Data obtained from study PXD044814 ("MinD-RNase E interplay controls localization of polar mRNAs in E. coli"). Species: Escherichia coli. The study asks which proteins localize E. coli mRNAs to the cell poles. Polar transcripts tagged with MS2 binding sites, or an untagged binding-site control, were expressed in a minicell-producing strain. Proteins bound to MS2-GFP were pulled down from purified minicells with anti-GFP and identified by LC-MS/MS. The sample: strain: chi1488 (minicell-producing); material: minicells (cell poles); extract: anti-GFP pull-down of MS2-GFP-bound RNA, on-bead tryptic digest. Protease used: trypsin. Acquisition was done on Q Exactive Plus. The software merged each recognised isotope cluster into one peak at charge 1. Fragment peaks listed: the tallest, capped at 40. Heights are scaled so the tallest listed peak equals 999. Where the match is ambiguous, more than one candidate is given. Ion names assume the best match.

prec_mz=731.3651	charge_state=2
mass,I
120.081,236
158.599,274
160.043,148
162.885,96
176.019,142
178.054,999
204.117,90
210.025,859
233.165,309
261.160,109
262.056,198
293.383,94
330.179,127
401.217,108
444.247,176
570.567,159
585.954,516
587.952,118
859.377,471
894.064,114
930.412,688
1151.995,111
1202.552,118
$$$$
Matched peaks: F immonium = 120.081; a2 = 233.165; b2 = 261.160; b3-H2O = 330.179; b4-H2O = 401.217; y4 = 444.247; y8 = 859.377; y9 = 930.412
Assignment: FLSALAGENDPEAK
Estimated probability: 0.90
Mods: none; Intensity explained: 36%; Bonds covered: 4 of 13; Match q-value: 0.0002; From protein: GMP synthase [glutamine-hydrolyzing] (guaA, P64295); Taxon: Escherichia coli; Order taken from the database: F1-L2, S3-L5, G7-D10, P11-K14